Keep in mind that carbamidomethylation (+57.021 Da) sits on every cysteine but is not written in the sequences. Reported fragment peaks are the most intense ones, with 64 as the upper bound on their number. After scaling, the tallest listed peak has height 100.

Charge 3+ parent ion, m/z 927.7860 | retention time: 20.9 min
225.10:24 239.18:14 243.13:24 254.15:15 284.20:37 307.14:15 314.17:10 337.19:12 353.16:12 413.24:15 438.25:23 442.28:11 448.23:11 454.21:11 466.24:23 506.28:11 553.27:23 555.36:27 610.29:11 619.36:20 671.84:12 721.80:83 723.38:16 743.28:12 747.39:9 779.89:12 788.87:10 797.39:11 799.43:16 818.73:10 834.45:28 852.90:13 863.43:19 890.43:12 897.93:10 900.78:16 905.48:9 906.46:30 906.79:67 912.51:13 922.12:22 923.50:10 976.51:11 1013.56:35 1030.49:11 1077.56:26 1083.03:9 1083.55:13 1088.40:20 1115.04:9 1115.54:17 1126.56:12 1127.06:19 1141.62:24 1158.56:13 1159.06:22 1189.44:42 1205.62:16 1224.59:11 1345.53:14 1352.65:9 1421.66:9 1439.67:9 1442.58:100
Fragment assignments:
506.28 → y4
619.36 → y5
863.43 → y7
976.51 → y8
1077.56 → y9
1205.62 → y10
671.84 → y11^2
1115.04 → y21^2
1158.56 → y22^2
466.24 → b5
553.27 → b6
610.29 → b7
723.38 → b8
923.50 → b10
1224.59 → b13
1352.65 → b15
1439.67 → b16
788.87 → b17^2
852.90 → b18^2
442.28 → y4-CH4SO
555.36 → y5-CH4SO
799.43 → y7-CH4SO
912.51 → y8-CH4SO
1013.56 → y9-CH4SO
1141.62 → y10-CH4SO
1126.56 → y22-CH4SO^2
448.23 → b5-H2O
905.48 → b10-H2O
1421.66 → b16-H2O
438.25 → a5
906.46 → parent-CH4SO^3
922.12 → parent-NH3^3
353.16 → internal SHQ
413.24 → internal DIAI
906.79 → parent-CH4SO^3 isotope
1115.54 → y21^2 isotope
1127.06 → y22-CH4SO^2 isotope
1159.06 → y22^2 isotope
Plausible peptides: {"IGASHSGLTVGEDGASHQTIEDIAIM[Oxidation]R": "almost certain"}
Modifications: oxidation on M26
Elemental formula: C115H189N35O43S
Calculated monoisotopic mass: 2780.3399 Da
Precursor error: -1.3 ppm
Explained intensity: 54%
Bond coverage: 14 of 26
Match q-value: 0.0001
Protein: Transketolase central region (Cthe_2705, A3DIX5)
Species: Acetivibrio thermocellus
Order taken from the database: I1-H5, T9-V10, G11-D13, G14-A15, E21-D22, A24-R27

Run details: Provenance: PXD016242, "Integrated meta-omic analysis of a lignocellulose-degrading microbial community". Sample details: organism: SEM1b microbial consortium (Ruminiclostridium thermocellum, Coprothermobacter proteolyticus, Methanothermobacter thermautotrophicus and others); material: cells from culture; medium: spruce cellulose medium; time: 13 h. Digest: trypsin. The fragmentation method was HCD, and the measurements were made on Q Exactive.